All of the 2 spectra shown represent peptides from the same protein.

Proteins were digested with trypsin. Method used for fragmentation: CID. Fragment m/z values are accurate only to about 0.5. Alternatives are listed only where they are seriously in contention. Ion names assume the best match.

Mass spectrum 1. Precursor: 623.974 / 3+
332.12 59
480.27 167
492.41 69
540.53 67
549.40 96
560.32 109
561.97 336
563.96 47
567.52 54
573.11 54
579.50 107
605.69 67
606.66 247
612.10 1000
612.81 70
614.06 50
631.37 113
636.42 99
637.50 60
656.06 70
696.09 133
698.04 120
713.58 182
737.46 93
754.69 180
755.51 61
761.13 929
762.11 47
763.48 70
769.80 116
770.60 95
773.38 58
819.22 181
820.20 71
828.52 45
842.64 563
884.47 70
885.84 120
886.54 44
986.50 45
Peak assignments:
mz,ion
480.27,y4
579.50,y5
636.42,y6
737.46,y7
884.47,y8
492.41,y9²⁺
549.40,y10²⁺
763.48,y14²⁺
773.38,b7
986.50,b9
567.52,b10²⁺
696.09,b13²⁺
769.80,b14²⁺
698.04,y13-H2O²⁺
Rank 1: NTELDTVNVM(+15.99)TGVFTGR - near certain, 99%

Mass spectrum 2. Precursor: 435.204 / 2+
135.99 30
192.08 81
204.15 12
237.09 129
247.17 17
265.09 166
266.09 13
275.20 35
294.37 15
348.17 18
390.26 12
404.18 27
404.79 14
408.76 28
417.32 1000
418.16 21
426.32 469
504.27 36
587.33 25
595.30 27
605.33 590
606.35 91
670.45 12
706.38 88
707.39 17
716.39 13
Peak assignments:
mz,ion
204.15,y2
275.20,y3
504.27,y5
605.33,y6
706.38,y7
265.09,b2
595.30,b5
587.33,y6-H2O
247.17,b2-H2O
348.17,b3-H2O
237.09,a2
426.32,precursor-H2O²⁺
606.35,y6 iso1
707.39,y7 iso1
Rank 1: YTTNDAGK - near certain, 99%

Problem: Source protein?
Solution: Phosphoenolpyruvate carboxykinase (ATP) (pckA, A0A1M6AEM9, Butyrivibrio fibrisolvens).

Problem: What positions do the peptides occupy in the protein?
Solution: NTELDTVNVMTGVFTGR (43-59), YTTNDAGK (521-528).

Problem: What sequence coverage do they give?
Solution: Covered: 25 of 537 residues = 5%.